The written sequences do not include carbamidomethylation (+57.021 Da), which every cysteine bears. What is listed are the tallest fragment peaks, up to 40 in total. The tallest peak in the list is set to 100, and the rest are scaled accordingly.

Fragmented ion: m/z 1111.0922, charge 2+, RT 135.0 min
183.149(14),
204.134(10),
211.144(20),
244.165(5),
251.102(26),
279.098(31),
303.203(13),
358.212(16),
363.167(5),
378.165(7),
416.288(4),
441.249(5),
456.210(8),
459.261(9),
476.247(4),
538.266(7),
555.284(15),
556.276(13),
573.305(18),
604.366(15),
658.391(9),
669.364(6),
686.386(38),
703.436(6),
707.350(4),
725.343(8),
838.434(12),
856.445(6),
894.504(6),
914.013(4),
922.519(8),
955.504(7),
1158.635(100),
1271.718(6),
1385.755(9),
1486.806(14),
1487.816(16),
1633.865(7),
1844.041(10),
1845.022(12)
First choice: DYVPLFTNIPTEQVSTIVGK
Assignment confidence: near certain
Modifications: none
Molecular formula: C102H161N23O32
Monoisotopic mass: 2220.1678 Da
Cleavages seen: 12 of 19
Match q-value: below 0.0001
Organism: Bdellovibrio bacteriovorus
Neutral mass: 2220.170 Da
Assignments:
183.149(14) = internal PL-CO,
204.134(10) = y2,
211.144(20) = internal PL,
244.165(5) = none,
251.102(26) = a2,
279.098(31) = b2,
303.203(13) = y3,
358.212(16) = internal PLF,
363.167(5) = internal FTN,
378.165(7) = b3,
416.288(4) = y4,
441.249(5) = none,
456.210(8) = internal PTEQ,
459.261(9) = internal PLFT,
476.247(4) = internal LFTN,
538.266(7) = none,
555.284(15) = none,
556.276(13) = none,
573.305(18) = internal PLFTN,
604.366(15) = y6,
658.391(9) = none,
669.364(6) = none,
686.386(38) = internal PLFTNI,
703.436(6) = y7,
707.350(4) = none,
725.343(8) = none,
838.434(12) = none,
856.445(6) = none,
894.504(6) = none,
914.013(4) = y17-NH3++,
922.519(8) = y17++,
955.504(7) = none,
1158.635(100) = y11,
1271.718(6) = y12,
1385.755(9) = y13,
1486.806(14) = y14,
1487.816(16) = y14 M+1,
1633.865(7) = y15,
1844.041(10) = y17,
1845.022(12) = none

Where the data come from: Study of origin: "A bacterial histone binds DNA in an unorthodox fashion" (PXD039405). Recorded for this sample: organism: Bdellovibrio bacteriovorus; material: cells; extract: whole cell extract; method: Q Exactive, HCD, 120 min gradient. Enzyme used for proteolysis: trypsin. How were the ions fragmented? By HCD.